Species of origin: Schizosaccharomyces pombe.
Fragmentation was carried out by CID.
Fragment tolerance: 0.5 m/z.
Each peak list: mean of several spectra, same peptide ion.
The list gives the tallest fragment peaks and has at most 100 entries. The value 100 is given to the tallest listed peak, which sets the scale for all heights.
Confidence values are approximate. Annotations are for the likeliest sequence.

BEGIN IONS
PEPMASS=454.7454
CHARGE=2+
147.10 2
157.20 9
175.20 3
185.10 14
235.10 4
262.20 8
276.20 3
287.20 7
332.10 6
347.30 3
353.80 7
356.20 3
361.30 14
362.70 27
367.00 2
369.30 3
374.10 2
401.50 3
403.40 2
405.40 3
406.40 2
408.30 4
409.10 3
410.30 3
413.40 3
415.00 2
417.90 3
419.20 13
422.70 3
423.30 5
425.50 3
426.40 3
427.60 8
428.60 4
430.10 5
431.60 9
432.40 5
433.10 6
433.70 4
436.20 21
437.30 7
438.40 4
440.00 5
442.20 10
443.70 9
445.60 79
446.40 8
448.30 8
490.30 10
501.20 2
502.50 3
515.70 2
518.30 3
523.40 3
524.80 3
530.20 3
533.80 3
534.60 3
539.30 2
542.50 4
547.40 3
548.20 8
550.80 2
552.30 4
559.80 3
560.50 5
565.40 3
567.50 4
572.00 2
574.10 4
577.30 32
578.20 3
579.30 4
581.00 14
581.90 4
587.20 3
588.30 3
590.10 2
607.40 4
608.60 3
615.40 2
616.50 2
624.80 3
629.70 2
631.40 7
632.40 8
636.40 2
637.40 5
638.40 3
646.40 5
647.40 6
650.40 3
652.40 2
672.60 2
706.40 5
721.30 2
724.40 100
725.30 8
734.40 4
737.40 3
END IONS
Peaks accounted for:
* 157.20 = a2
* 175.20 = y1
* 185.10 = b2
* 262.20 = y2
* 361.30 = y3
* 362.70 = y6^2+
* 419.20 = b4
* 445.60 = precursor-18^2+
* 490.30 = y4
* 548.20 = b5
* 577.30 = y5
* 578.20 = y5 M+1
* 647.40 = b6
* 724.40 = y6
* 725.30 = y6 M+1
* 734.40 = b7
Candidate: ALFSEVSR
Probability correct: 0.99
Modified residues: none | Matched intensity: 49% | From protein: U3 small nucleolar ribonucleoprotein protein mpp10 (mpp10, O13910) | Species: Schizosaccharomyces pombe